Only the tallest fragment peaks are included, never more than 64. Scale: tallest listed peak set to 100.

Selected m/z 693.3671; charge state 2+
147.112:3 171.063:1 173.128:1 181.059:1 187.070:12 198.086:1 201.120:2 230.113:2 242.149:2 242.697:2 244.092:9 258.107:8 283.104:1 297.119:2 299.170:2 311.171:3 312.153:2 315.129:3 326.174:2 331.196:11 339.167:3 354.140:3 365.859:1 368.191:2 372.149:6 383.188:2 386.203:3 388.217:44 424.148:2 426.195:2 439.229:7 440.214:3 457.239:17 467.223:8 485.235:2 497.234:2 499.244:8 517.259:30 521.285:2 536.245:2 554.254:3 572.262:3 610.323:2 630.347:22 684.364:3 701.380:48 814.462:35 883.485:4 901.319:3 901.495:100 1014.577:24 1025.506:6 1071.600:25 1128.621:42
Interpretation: AGEGGLSLAIEGPSK - 99%
Modified residues: none
Chemical formula: C59H100N16O22
Calculated monoisotopic mass: 1384.7198 Da
Share of listed intensity explained: 89%
Backbone bonds with an ion: 11 of 14
Protein: Filamin-A (FLNA, P21333)
Residues: 1893-1907
Species: Homo sapiens
Precursor neutral mass: 1384.720 Da
Termini: one end was not made by the enzyme
Order not fixed by the main ion series: A1-E3, P13-S14
What each peak is: 147.112 is y1 | 173.128 is internal-LS-CO | 187.070 is internal-GE | 201.120 is internal-LS | 230.113 is a3 | 244.092 is internal-GEG | 258.107 is b3 | 297.119 is b4-H2O | 315.129 is b4 | 331.196 is y3 | 354.140 is b5-H2O | 372.149 is b5 | 388.217 is y4 | 457.239 is a6 | 467.223 is b6-H2O | 485.235 is b6 | 499.244 is y5-H2O | 517.259 is y5 | 554.254 is b7-H2O | 572.262 is b7 | 630.347 is y6 | 684.364 is p-H2O²⁺ | 701.380 is y7 | 814.462 is y8 | 883.485 is y9-H2O | 901.495 is y9 | 1014.577 is y10 | 1071.600 is y11 | 1128.621 is y12

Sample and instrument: The sample was prepared from Homo sapiens. Sample details: strain: HCT116; material: cells; treatment: doxorubicin and biotin; dose: doxorubicin 1 µM; biotin 50 µM; time: 24 h; medium: McCoy's 5A with dialyzed FBS; extract: streptavidin enrichment of biotinylated proteins. The sample was digested using trypsin. Spectrometer: Q Exactive. Charge deconvolution was applied to those fragments whose charge was readable.